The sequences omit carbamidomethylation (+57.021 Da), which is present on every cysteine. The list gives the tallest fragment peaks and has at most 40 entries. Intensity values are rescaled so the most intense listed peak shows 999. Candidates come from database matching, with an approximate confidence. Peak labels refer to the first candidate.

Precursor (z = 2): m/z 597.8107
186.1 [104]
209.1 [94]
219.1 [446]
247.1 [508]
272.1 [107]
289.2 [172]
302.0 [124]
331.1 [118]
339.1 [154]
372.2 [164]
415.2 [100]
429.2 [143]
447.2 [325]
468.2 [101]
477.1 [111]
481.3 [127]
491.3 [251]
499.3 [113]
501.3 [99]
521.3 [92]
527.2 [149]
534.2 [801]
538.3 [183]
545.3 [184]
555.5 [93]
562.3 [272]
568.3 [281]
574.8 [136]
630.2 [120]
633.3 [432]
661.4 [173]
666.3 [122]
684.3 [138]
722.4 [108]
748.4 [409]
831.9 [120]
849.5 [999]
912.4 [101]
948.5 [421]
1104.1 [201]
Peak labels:
534.2: y5
633.3: y6
748.4: y7
849.5: y8
948.5: y9
247.1: b2
562.3: b5
661.4: b6
219.1: a2
429.2: b4-H2O or y4-H2O
447.2: y4 or b4
Best match: VFVTDVSNASR, 0.99
PTMs: none; Chemical formula: C51H83N15O18; Calculated monoisotopic mass: 1193.6041 Da; Explained intensity: 55%; Protein's organism: Leishmania donovani; Residues the ladder does not order: V1-F2, S7-R11

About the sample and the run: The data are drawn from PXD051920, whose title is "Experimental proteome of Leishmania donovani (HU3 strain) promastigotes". Sample source (organism): Leishmania donovani. The protease here was trypsin. The experiment used LTQ Orbitrap Velos as its mass spectrometer. Fragment masses are of low resolution, good to about 0.5 m/z.